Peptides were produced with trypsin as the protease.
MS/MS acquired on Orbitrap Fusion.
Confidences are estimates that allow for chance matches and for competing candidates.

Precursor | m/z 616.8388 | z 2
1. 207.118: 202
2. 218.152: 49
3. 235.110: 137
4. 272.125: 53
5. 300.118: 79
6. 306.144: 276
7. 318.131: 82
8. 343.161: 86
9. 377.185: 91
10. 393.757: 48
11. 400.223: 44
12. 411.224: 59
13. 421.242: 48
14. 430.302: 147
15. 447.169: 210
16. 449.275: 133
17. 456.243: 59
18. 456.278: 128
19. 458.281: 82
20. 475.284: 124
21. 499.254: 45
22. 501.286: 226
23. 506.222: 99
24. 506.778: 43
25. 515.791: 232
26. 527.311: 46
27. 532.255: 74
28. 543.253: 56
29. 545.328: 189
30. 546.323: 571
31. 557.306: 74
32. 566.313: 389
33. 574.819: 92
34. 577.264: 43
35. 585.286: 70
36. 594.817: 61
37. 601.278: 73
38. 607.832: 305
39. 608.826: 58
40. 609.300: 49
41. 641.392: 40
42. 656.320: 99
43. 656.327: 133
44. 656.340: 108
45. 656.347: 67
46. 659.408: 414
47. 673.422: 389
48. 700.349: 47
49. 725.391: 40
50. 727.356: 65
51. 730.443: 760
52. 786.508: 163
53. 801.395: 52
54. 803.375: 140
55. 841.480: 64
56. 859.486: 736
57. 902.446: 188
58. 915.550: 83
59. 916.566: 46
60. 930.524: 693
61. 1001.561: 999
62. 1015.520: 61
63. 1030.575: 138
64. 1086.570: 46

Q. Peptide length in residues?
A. 11 residues.

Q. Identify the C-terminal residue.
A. That is lysine (K).

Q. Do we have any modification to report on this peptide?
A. No, none.

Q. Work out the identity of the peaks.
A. 659.408 -> y6, 566.313 -> y10++, 607.832 -> precursor-H2O++, 515.791 -> y9++, 902.446 -> b8, 1030.575 -> y9, 557.306 -> y10-H2O++, 1015.520 -> b9, 218.152 -> y2, 1086.570 -> b10, 499.254 -> b9-H2O++, 506.778 -> y9-H2O++, 641.392 -> y6-H2O

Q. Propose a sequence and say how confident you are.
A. {"TTEELAEKLAK": "very strong, 98%"}